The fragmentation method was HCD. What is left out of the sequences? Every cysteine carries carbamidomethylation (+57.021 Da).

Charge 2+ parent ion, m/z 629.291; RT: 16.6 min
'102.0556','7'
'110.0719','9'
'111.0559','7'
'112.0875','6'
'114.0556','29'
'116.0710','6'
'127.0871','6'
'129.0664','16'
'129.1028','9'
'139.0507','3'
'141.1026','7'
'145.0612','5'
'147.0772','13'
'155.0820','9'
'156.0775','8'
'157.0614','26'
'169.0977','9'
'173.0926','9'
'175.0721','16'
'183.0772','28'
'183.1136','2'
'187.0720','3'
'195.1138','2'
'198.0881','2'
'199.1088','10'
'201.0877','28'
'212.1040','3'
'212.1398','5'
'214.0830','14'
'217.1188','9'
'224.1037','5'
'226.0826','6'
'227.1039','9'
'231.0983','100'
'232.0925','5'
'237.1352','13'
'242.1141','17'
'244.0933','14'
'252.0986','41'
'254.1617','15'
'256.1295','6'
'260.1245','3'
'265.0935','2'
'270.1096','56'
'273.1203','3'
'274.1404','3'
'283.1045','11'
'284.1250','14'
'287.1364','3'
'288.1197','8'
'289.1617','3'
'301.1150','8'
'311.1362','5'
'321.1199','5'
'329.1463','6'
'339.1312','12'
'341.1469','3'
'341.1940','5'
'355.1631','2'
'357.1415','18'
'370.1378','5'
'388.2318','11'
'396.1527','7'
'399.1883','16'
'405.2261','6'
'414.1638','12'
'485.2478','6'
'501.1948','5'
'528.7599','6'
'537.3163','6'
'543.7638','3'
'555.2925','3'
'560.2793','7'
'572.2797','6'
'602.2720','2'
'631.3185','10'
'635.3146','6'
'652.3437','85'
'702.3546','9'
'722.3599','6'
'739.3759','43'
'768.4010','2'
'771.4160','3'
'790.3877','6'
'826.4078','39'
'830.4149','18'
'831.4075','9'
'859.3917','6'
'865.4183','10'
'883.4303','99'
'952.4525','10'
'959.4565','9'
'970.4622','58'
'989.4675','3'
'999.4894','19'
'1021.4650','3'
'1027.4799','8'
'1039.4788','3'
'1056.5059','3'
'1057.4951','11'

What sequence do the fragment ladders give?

The precursor, m/z 629.291 with charge state 2+, has neutral mass 1256.567 Da.

y-ion ladder, read starting at the C-terminus, from H2O plus a proton (19.018):
y2 231.0983: +212.0805 = a gap that fits D + P (order open)
y4 399.1883: +168.0900 = a gap that fits A + P (order open)
y5 555.2925: +156.1042 = R
y6 652.3437: +97.0512 = P
y7 739.3759: +87.0322 = S
y8 826.4078: +87.0319 = S
y9 883.4303: +57.0225 = G
y10 970.4622: +87.0319 = S
y11 1057.4951: +87.0329 = S
MH+ exceeds the last y ion by 200.08, corresponding to a gap that fits A + E (order open)

b series, reading in from the N-terminus, initial value a proton (1.007):
b1 114.0556: +113.0483 = A with the terminal +42.01
b2 201.0877: +87.0321 = S
b3 288.1197: +87.0320 = S
b? 859.3917: +571.2720 = a gap that this step does not resolve
b? 1027.4799: +168.0882 = a gap that fits A + P (order open)
Step from the last b ion to MH+ less water: 212.08 = a gap that fits D + P (order open)

The steps fix [+42.0106]-ASSSGSSPR<gap 168.0882><gap 212.0805>, where a mass stands for residues that they leave open.

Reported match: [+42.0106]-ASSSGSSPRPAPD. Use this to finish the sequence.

168.0882 = PA (calculated 168.090)
212.0805 = PD (calculated 212.080)
The peptide's calculated mass is 1256.563 Da.

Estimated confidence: 0.99
Annotated peaks: {"Imm-R-NH3": 112.0875, "b_1": 114.0556, "int(PA-CO)": 141.1026, "int(SG)": 145.0612, "int(SS-CO)": 147.0772, "int(SS-H2O)": 157.0614, "int(PA)": 169.0977, "a_2": 173.0926, "int(SS)": 175.0721, "b_2-H2O": 183.0772, "b_2": 201.0877, "int(SSG-H2O)": 214.0830, "y_2": 231.0983, "int(SSG)": 232.0925, "int(PR)": 254.1617, "a_3": 260.1245, "b_3-H2O": 270.1096, "y_3-H2O": 284.1250, "b_3": 288.1197, "int(GSSP)": 329.1463, "int(SPR)": 341.1940, "b_4-H2O": 357.1415, "y_4": 399.1883, "b_5-H2O": 414.1638, "b_6-H2O": 501.1948, "y_5": 555.2925, "y_6-NH3": 635.3146, "y_6": 652.3437, "y_7": 739.3759, "y_8": 826.4078, "b_9": 859.3917, "y_9-H2O": 865.4183, "y_9": 883.4303, "y_10-H2O": 952.4525, "y_10": 970.4622, "a_11": 999.4894, "b_11": 1027.4799, "y_11-H2O": 1039.4788, "y_11": 1057.4951}